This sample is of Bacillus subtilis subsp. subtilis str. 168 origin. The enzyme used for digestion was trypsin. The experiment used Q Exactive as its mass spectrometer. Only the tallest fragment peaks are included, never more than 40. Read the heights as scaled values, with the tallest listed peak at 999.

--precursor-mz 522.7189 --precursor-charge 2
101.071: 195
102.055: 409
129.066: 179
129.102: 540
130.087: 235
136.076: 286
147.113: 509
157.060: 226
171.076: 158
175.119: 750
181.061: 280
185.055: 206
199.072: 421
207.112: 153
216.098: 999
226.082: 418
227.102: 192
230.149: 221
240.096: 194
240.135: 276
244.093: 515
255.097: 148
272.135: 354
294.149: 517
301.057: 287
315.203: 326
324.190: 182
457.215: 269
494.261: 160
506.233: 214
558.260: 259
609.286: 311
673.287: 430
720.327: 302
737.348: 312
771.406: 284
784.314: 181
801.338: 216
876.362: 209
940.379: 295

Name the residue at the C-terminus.
K = lysine.

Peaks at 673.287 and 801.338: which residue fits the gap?
That is a gap of 128.051, so it matches glutamine (Q) (residue mass 128.059).

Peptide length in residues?
8 residues long.

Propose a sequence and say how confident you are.
NEQDTYM[+15.9949]K (firm, 99%)

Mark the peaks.
216.098: a2, 129.102: y1-18, 294.149: y2, 244.093: b2, 147.113: y1, 673.287: y5, 226.082: b2-18, 102.055: Imm-E, 737.348: y6-64, 609.286: y5-64, 136.076: Imm-Y, 457.215: y3, 558.260: y4, 130.087: y1-17, 230.149: y2-64, 801.338: y6, 101.071: Imm-Q, 784.314: y6-17, 494.261: y4-64

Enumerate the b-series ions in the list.
b2.